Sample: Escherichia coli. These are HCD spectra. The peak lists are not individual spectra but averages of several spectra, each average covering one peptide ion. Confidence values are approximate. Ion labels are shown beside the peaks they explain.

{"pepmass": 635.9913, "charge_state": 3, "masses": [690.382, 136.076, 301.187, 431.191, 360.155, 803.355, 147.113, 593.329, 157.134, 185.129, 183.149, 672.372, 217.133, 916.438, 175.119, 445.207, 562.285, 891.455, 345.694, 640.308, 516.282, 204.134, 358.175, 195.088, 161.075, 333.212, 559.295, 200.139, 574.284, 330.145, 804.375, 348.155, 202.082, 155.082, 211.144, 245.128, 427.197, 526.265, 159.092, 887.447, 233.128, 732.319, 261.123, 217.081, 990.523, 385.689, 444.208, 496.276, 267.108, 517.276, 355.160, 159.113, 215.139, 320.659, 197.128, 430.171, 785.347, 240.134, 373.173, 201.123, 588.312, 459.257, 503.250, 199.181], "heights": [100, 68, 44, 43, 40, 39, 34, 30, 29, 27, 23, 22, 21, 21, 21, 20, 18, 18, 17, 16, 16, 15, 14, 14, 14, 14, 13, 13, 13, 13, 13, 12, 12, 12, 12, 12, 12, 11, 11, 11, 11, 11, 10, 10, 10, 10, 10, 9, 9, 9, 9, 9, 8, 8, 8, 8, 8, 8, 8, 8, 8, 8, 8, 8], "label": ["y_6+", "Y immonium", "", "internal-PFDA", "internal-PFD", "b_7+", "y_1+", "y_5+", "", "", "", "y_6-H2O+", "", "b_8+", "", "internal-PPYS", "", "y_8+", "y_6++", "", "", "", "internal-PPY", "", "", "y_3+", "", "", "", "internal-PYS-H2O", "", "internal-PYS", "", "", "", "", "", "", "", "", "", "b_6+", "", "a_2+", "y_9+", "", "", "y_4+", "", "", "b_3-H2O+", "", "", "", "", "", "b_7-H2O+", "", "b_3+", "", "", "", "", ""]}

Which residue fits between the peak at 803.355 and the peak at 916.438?
Gap 113.083: leucine or isoleucine (L/I), residue mass 113.084.

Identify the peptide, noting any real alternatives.
- DEKPFDAIVSNPPYSVK, probability 0.99

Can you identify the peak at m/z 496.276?
The peak at m/z 496.276 is assigned to y_4+, which represents the last 4 residues (YSVK), charge 1+.

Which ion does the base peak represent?
The annotation at m/z 690.382 is y_6+, which stands for the last 6 residues (PPYSVK), charge 1+.

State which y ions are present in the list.
y1, y3, y4, y5, y6, y8 and y9.